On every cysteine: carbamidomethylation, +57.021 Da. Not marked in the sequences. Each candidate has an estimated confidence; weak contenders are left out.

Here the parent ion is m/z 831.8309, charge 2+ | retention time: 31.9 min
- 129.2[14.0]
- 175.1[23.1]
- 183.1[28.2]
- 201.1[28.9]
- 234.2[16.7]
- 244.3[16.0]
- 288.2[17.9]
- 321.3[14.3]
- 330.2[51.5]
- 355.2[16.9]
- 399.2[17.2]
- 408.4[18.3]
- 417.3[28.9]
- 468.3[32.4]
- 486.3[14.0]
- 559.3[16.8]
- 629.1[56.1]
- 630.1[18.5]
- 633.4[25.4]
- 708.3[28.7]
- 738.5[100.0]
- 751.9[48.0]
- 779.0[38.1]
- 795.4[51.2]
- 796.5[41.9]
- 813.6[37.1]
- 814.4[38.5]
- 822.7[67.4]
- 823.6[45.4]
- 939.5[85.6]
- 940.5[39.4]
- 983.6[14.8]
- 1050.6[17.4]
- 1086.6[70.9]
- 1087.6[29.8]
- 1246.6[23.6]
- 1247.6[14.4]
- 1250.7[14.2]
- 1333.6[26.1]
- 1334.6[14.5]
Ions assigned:
234.2	y2
321.3	y3
408.4	y4
708.3	y7
795.4	y8
939.5	y10
1086.6	y11
1246.6	y12
1333.6	y13
201.1	b2
330.2	b3
417.3	b4
129.2	y1-H2O
633.4	y6-H2O
183.1	b2-H2O
399.2	b4-H2O
559.3	b5-H2O
822.7	prec-H2O 2+
940.5	y10 isotope
1087.6	y11 isotope
1247.6	y12 isotope
1334.6	y13 isotope
Peptide: [+42.0106]-SAESCFGSSGDQSSSK, 99%
Theoretical neutral mass: 1661.6475 Da
Intensity explained: 55%
Backbone bonds with an ion: 10 of 15
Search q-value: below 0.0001
Order not fixed by the main ion series: S1-A2, G7-S8, G10-Q12, S15-K16

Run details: Organism of origin: Arabidopsis thaliana. Experimental condition: material: seedlings; time: 10 days old. Digested with trypsin. Mass spectrometer: Orbitrap Fusion. MS2 resolution: low (0.5 m/z tolerance).